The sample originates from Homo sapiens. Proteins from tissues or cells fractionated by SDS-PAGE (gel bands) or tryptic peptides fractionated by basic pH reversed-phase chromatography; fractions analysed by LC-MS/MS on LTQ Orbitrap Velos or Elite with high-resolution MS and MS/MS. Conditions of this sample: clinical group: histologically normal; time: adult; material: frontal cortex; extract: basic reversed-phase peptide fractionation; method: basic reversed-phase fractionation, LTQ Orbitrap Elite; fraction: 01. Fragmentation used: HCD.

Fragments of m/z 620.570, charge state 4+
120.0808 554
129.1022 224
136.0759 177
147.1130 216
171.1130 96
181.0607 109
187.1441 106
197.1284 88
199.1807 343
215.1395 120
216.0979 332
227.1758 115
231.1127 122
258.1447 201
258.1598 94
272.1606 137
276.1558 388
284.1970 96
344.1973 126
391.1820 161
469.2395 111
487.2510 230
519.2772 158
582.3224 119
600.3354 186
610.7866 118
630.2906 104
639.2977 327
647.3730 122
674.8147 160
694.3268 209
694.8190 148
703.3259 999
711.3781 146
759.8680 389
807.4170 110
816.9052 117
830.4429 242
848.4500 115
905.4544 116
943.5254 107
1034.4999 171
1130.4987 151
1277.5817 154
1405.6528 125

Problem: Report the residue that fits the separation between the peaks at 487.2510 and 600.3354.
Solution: The two peaks differ by 113.0844; this matches leucine or isoleucine (L/I), residue mass 113.0841.

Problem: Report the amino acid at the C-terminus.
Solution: That is lysine (K).

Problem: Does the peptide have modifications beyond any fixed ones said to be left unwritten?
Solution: None.

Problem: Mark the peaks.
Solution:
y1 147.1130
y2 276.1558
y3 391.1820
y4 519.2772
y5 647.3730
y7 905.4544
y8 1034.4999
y10++ 610.7866
y11 1277.5817
y11++ 639.2977
y12++ 674.8147
y13 1405.6528
y13++ 703.3259
y14++ 759.8680
b2 216.0979
b5 487.2510
b6 600.3354
b8 848.4500
y1-H2O 129.1022
y2-H2O 258.1447
y11-H2O++ 630.2906
y13-H2O++ 694.3268
y13-NH3++ 694.8190
b5-H2O 469.2395
b6-H2O 582.3224
b8-H2O 830.4429
b9-H2O 943.5254
internal GI 171.1130
internal TL-CO 187.1441
internal TL-H2O 197.1284
internal II-CO 199.1807
internal TL 215.1395
internal II 227.1758
internal TGI 272.1606
internal GII 284.1970
F immonium 120.0808

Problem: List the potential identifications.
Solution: SQTGIIFTLLGAGGEEEEKKDEK [near certain]

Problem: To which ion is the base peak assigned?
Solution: The identity of the m/z 703.3259 peak is y13++: the last 13 residues (GAGGEEEEKKDEK), charge 2+.

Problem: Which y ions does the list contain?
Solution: y1, y2, y3, y4, y5, y7, y8, y10, y11, y12, y13 and y14.